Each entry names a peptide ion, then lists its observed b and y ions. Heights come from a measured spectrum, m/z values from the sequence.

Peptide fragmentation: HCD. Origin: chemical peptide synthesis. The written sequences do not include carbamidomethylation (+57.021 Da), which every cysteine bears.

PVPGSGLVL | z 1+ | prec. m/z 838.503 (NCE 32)
197.128:5 <b2>
231.170:2 <y2>
351.203:2 <b4>
438.235:2 <b5>
495.256:2 <b6>
608.340:12 <b7>
642.382:100 <y7>
707.409:7 <b8>
741.451:3 <y8>

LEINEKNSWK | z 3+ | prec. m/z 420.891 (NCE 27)
147.113:15 <y1>
243.134:29 <b2>
331.685:1 <y5(2+)>
333.192:5 <y2>
396.206:2 <y6(2+)>
420.224:9 <y3>
421.224:11 <b7(2+)>
453.227:39 <y7(2+)>
509.769:100 <y8(2+)>
534.267:15 <y4>
574.291:88 <y9(2+)>
599.304:2 <b5>
662.362:13 <y5>
791.405:17 <y6>
905.448:28 <y7>

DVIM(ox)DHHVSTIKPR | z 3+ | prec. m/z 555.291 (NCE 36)
175.119:83 <y1>
215.103:47 <b2>
272.172:42 <y2>
328.187:6 <b3>
400.267:27 <y3>
469.283:30 <y8(2+)>
513.351:22 <y4>
537.812:56 <y9(2+)>
595.325:17 <y10(2+)>
614.398:28 <y5>
668.843:36 <y11(2+)>
701.430:100 <y6>
725.385:41 <y12(2+)>
800.499:70 <y7>
937.558:45 <y8>

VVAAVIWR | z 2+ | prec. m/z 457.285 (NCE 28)
175.119:2 <y1>
199.144:22 <b2>
270.181:7 <b3>
341.218:4 <b4>
361.198:3 <y2>
474.282:9 <y3>
573.351:12 <y4>
644.388:17 <y5>
715.425:100 <y6>
814.493:7 <y7>

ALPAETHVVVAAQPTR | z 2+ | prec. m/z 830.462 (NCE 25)
282.181:3 <b3>
373.219:5 <y3>
482.261:2 <b5>
501.278:3 <y4>
539.312:3 <y10(2+)>
572.315:3 <y5>
583.309:2 <b6>
589.836:2 <y11(2+)>
643.352:7 <y6>
654.357:2 <y12(2+)>
720.367:4 <b7>
738.402:100 <y14(2+)>
742.421:8 <y7>
743.407:2 <b15(2+)>
794.944:1 <y15(2+)>
819.436:9 <b8>
841.489:16 <y8>
918.504:3 <b9>
940.557:9 <y9>
1017.573:3 <b10>
1077.616:9 <y10>
1159.647:2 <b12>
1178.664:6 <y11>
1287.706:2 <b13>
1307.707:2 <y12>
1475.797:3 <y14>

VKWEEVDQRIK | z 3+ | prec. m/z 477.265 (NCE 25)
147.113:1 <y1>
228.171:8 <b2>
272.682:12 <y4(2+)>
330.195:1 <y5(2+)>
379.730:4 <y6(2+)>
444.251:15 <y7(2+)>
508.772:7 <y8(2+)>
544.357:5 <y4>
601.812:100 <y9(2+)>
659.383:4 <y5>
665.859:18 <y10(2+)>
672.335:3 <b5>
758.452:1 <y6>
886.430:3 <b7>
887.495:3 <y7>

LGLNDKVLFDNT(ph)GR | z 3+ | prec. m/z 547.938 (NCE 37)
171.113:58 <b2>
175.119:63 <y1>
232.140:100 <y2>
398.240:7 <b4>
513.267:16 <b5>
527.197:27 <y4>
641.362:21 <b6>
642.224:40 <y5>
740.430:72 <b7>
764.861:8 <y13(2+)>
789.293:63 <y6>
853.514:11 <b8>
902.377:65 <y7>
1001.445:33 <y8>
1129.540:8 <y9>

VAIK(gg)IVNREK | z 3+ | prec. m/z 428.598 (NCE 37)
147.113:5 <y1>
171.113:15 <b2>
276.155:2 <y2>
323.188:2 <y5(2+)>
379.730:4 <y6(2+)>
432.257:7 <y3>
500.799:24 <y7(2+)>
526.335:2 <b4>
546.299:40 <y4>
557.341:5 <y8(2+)>
592.859:4 <y9(2+)>
645.368:82 <y5>
758.452:100 <y6>
1000.590:37 <y7>
1113.674:1 <y8>

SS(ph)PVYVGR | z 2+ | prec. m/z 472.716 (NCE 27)
175.119:4 <y1>
232.140:12 <y2>
255.038:14 <b2>
331.209:23 <y3>
345.700:51 <y6(2+)>
429.199:1 <y7(2+)>
451.159:3 <b4>
494.272:100 <y4>
593.341:51 <y5>
690.393:38 <y6>

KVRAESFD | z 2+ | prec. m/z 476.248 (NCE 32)
134.045:82 <y1>
281.113:55 <y2>
292.679:10 <b5(2+)>
336.195:51 <b6(2+)>
368.145:7 <y3>
384.272:14 <b3>
409.730:69 <b7(2+)>
455.309:11 <b4>
584.352:65 <b5>
671.383:100 <b6>
724.326:56 <y6>
818.452:49 <b7>
823.394:81 <y7>

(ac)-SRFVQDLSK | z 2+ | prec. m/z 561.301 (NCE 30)
147.113:34 <y1>
234.145:53 <y2>
286.151:5 <b2>
330.677:4 <b5(2+)>
347.229:41 <y3>
388.190:8 <b6(2+)>
433.219:3 <b3>
462.256:7 <y4>
488.248:9 <b8(2+)>
532.288:14 <b4>
590.314:7 <y5>
660.346:11 <b5>
775.373:100 <b6>
836.451:3 <y7>
888.457:43 <b7>
975.489:32 <b8>

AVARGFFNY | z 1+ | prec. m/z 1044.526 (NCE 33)
171.113:26 <b2>
242.150:12 <b3>
296.124:17 <y2>
398.251:100 <b4>
443.193:10 <y3>
455.272:12 <b5>
602.341:11 <b6>
647.282:6 <y5>
749.409:17 <b7>
803.383:15 <y6>
863.452:68 <b8>
874.421:12 <y7>

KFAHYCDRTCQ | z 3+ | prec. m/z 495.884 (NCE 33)
147.076:53 <y1>
242.637:6 <b4(2+)>
307.107:5 <y2>
324.169:2 <b5(2+)>
347.208:2 <b3>
484.267:26 <b4>
501.692:6 <y7(2+)>
564.256:11 <y4>
570.221:56 <y8(2+)>
590.272:4 <b9(2+)>
605.740:24 <y9(2+)>
647.330:23 <b5>
670.287:17 <b10(2+)>
679.283:100 <y5>
839.313:48 <y6>
1002.377:28 <y7>
1139.436:4 <y8>